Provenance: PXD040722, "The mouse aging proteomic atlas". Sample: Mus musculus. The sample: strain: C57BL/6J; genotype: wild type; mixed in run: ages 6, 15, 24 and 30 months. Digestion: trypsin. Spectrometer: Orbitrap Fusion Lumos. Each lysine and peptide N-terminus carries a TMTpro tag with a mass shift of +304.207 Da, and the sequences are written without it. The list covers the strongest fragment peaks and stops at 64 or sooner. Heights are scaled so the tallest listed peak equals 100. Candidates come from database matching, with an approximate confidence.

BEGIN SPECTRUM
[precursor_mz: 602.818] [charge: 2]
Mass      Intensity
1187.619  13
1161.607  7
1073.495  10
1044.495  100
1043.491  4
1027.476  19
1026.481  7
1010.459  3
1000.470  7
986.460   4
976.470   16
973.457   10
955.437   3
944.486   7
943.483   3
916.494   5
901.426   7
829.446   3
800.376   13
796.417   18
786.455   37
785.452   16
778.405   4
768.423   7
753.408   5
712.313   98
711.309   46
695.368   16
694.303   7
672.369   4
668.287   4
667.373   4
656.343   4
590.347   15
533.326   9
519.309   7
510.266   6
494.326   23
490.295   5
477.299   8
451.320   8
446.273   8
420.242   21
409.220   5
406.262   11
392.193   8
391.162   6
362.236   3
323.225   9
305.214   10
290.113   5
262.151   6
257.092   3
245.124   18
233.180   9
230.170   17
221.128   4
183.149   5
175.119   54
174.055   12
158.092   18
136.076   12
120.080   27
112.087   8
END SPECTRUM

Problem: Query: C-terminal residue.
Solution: Arginine (R)

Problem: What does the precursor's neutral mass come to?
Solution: Neutral mass = 2 × (m/z − 1.00728) = 1203.621 Da.

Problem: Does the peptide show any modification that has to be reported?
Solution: Yes. To be listed: dioxidation on W3.

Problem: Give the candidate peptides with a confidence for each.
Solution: TAW[+31.9898]TFSR
Estimated confidence: 90%

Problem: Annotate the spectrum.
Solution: immonium R-NH3 (112.087), immonium F (120.080), y1-NH3 (158.092), y1 (175.119), y2-NH3 (245.124), y2 (262.151), intact tag (305.214), internal AW[+31.9898]T (391.162), y3-NH3 (392.193), b1 (406.262), y3 (409.220), b2 (477.299), y4 (510.266), a3 (667.373), b3 (695.368), y5-NH3 (711.309), a4 (768.423), b4-H2O (778.405), b4 (796.417), b5 (943.483)